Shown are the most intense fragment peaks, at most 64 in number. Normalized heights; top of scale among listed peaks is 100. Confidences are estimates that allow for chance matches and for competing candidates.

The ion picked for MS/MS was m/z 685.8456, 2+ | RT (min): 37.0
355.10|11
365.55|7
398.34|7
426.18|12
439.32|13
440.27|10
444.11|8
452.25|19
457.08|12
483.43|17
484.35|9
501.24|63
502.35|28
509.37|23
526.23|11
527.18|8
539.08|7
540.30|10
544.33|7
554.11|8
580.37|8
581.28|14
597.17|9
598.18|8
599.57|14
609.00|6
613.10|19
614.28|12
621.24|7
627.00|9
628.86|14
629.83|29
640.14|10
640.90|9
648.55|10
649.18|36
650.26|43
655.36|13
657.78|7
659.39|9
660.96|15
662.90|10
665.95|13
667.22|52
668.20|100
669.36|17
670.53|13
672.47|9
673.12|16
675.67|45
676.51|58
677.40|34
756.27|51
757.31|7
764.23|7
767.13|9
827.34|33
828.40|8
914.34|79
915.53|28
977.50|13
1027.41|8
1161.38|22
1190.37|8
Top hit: ATGNLSASC[Carbamidomethyl]GSALR[Label:13C(6)] [very strong]
Modifications: carbamidomethylation on C9 and a heavy SILAC label on R14 | Formula: C47[13C]6H93N19O21S | Matched intensity: 34% | Bonds covered: 8 of 13 | Organism: Mus musculus | Residues whose order the peaks leave open: T2-N4, S8-C9, S11-L13
Labelled peaks:
355.10|11 ?
365.55|7 ?
398.34|7 ?
426.18|12 ?
439.32|13 b5-H2O
440.27|10 ?
444.11|8 ?
452.25|19 y4
457.08|12 b5
483.43|17 ?
484.35|9 ?
501.24|63 ?
502.35|28 ?
509.37|23 y5
526.23|11 b6-H2O
527.18|8 ?
539.08|7 ?
540.30|10 ?
544.33|7 b6
554.11|8 ?
580.37|8 ?
581.28|14 ?
597.17|9 b7-H2O
598.18|8 ?
599.57|14 ?
609.00|6 ?
613.10|19 ?
614.28|12 ?
621.24|7 ?
627.00|9 ?
628.86|14 ?
629.83|29 ?
640.14|10 ?
640.90|9 ?
648.55|10 ?
649.18|36 ?
650.26|43 y13++
655.36|13 ?
657.78|7 ?
659.39|9 ?
660.96|15 ?
662.90|10 ?
665.95|13 ?
667.22|52 ?
668.20|100 ?
669.36|17 ?
670.53|13 ?
672.47|9 ?
673.12|16 ?
675.67|45 ?
676.51|58 prec-H2O++
677.40|34 ?
756.27|51 y7
757.31|7 y7 iso1
764.23|7 ?
767.13|9 ?
827.34|33 y8
828.40|8 y8 iso1
914.34|79 y9
915.53|28 y9 iso1
977.50|13 ?
1027.41|8 y10
1161.38|22 ?
1190.37|8 b13

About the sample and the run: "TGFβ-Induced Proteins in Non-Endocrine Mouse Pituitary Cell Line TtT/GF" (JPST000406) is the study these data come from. Material from Mus musculus was analysed. Recorded for this sample: strain: TtT/GF; material: cultured cells; silac mix: vehicle (light) and SB431542 TGFβ receptor I inhibitor (heavy); fraction: fraction 23. Protease used: trypsin. Acquisition was done on LTQ Orbitrap. Low-resolution MS/MS; allow 0.5 m/z on fragment masses.